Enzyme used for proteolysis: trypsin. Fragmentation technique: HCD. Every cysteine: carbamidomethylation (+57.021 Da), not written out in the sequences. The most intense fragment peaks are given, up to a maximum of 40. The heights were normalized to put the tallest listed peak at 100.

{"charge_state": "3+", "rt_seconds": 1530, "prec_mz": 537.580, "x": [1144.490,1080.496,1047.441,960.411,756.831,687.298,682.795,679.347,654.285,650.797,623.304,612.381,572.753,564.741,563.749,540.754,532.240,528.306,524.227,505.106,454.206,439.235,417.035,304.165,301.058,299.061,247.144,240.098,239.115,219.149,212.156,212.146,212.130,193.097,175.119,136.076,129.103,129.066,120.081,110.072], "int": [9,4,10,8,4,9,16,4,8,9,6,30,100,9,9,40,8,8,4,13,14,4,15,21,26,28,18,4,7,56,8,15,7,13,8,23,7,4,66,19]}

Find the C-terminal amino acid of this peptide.
Arginine, written R.

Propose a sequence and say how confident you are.
VFGYPSCLNNHM[Oxidation]R
Chance of being right: 0.99

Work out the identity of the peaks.
572.75 [y9++] | 120.08 [imm F] | 219.15 [a2] | 540.75 [y9-CH4SO++] | 136.08 [imm Y] | 304.17 [b3] | 110.07 [imm H] | 247.14 [b2] | 682.80 [y11++] | 1047.44 [y8] | 687.30 [y5] | 563.75 [y9-H2O++] | 650.80 [y11-CH4SO++] | 1144.49 [y9] | 175.12 [y1] | 960.41 [y7] | 654.29 [y10++] | 623.30 [y5-CH4SO] | 1080.50 [y9-CH4SO] | 524.23 [y8++]

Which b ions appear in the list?
b2 and b3.

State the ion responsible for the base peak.
The peak at m/z 572.753 belongs to y9++, i.e. the last 9 residues (PSCLNNHMR), charge 2+.

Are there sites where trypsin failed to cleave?
There are none.

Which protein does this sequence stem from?
Zinc finger protein 426 (ZNF426, Q9BUY5), residues 428 to 440.